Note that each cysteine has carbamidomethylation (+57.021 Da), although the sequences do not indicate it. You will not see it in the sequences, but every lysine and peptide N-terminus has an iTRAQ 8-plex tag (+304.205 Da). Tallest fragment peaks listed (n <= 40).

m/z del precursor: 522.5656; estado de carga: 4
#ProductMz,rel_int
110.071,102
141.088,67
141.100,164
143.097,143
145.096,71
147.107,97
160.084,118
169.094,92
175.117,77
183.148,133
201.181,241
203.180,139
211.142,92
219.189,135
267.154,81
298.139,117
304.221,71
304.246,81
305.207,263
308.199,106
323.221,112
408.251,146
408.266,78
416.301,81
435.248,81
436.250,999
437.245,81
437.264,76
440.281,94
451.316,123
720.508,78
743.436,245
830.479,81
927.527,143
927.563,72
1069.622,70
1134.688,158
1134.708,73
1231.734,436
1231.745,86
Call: MPPLIPAEVDKIR 0.99
PTMs: only the fixed ones
Precursor mass error: -4.8 ppm
Backbone bonds with an ion: 6 of 12
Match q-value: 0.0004
Source protein: Microtubule-actin cross-linking factor 1, isoforms 6/7 (Macf1, Q69ZZ9)
Location: 1835-1847
Species: Mus musculus
Precursor neutral mass: 2086.233 Da
Order taken from the database: P2-L4, A7-D10, K11-I12
Annotation: 175.117 = y1, 298.139 = internal-PAE, 308.199 = internal-PPL, 408.251 = a1, 436.250 = b1, 720.508 = y3, 743.436 = b4, 1134.688 = y7, 1231.734 = y8

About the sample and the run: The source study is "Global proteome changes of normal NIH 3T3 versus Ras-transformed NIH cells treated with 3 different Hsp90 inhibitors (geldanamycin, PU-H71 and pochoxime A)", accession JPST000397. The biological material was derived from Mus musculus. Conditions of this sample: material: cultured fibroblast cells; time: 24 h treatment; medium: DMEM with 10% fetal bovine serum; mixed in run: normal NIH-3T3 and Ras-transformed NIH-3T3 cells treated with vehicle (DMSO), geldanamycin, PU-H71 or pochoxime A. enzyme=trypsin. The data come from TripleTOF 5600.